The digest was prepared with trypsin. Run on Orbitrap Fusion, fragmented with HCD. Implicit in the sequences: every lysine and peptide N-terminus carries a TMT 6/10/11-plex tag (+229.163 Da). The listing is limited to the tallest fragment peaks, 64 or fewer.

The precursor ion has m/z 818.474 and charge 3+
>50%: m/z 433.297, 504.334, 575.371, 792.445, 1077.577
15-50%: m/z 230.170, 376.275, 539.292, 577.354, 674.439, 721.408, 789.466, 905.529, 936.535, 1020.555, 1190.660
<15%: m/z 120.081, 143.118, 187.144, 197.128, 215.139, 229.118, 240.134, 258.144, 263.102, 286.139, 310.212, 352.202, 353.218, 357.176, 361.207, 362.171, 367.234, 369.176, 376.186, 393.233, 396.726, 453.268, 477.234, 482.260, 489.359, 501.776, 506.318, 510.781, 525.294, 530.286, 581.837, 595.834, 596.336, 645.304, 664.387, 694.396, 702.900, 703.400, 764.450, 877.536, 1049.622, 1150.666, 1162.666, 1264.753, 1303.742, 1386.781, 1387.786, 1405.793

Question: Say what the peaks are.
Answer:
376.275: y1 +K
433.297: y2 +G
504.334: y3 +A
575.371: y4 +A
674.439: y5 +V
789.466: y6 +D
936.535: y7 +F
1049.622: y8 +I
1150.666: y9 +T
393.233: b1 +Y
506.318: b2 +I
577.354: b3 +A
664.387: b4 +S
721.408: b5 +G
792.445: b6 +A
905.529: b7 +I
1020.555: b8 +D
1077.577: b9 +G
1190.660: b10 +I
1303.742: b11 +I
703.400: b5-H2O
1386.781: b12-H2O
764.450: a6
877.536: a7
1162.666: a10
187.144: internal IT-CO
197.128: internal IT-H2O
215.139: internal IT
229.118: internal ID
263.102: internal FD
286.139: internal IDG
357.176: internal GAID
362.171: internal FDV
376.186: internal IFD
477.234: internal TIFD
120.081: imm(F)
230.170: intact tag
1387.786: b12-H2O isotope

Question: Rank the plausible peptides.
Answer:
* YIASGAIDGIITIFDVAAGK (secure, 99%)

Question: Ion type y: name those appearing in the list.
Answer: y1, y2, y3, y4, y5, y6, y7, y8 and y9.

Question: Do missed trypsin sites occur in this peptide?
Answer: None present.